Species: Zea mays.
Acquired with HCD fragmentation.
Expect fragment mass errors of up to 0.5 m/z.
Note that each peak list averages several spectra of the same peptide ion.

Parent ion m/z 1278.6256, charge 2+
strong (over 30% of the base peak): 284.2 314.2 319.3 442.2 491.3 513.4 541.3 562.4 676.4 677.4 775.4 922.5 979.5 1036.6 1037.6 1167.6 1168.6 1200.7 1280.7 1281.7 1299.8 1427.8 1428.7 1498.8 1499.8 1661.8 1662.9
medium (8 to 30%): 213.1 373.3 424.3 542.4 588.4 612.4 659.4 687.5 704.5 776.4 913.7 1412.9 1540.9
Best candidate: GLIAPDTQVYAFIMGGFVNAGDGDK 0.99
Mods: none; Calculated monoisotopic mass: 2555.2366 Da; Explained intensity: 69%; Cleavages seen: 14 of 24; Residues the ladder does not order: G1-I3, A4-V9, G21-D22, G23-K25
Fragment ions: 284.2 is b3 | 319.3 is y3 | 424.3 is a5 | 491.3 is y5 | 562.4 is y6 | 659.4 is y7-NH3 | 676.4 is y7 | 677.4 is y7 iso1 | 775.4 is y8 | 776.4 is y8 iso1 | 922.5 is y9 | 979.5 is y10 | 1036.6 is y11 | 1037.6 is y11 iso1 | 1167.6 is y12 | 1168.6 is y12 iso1 | 1280.7 is y13 | 1281.7 is y13 iso1 | 1427.8 is y14 | 1428.7 is y14 iso1 | 1498.8 is y15 | 1499.8 is y15 iso1 | 1661.8 is y16 | 1662.9 is y16 iso1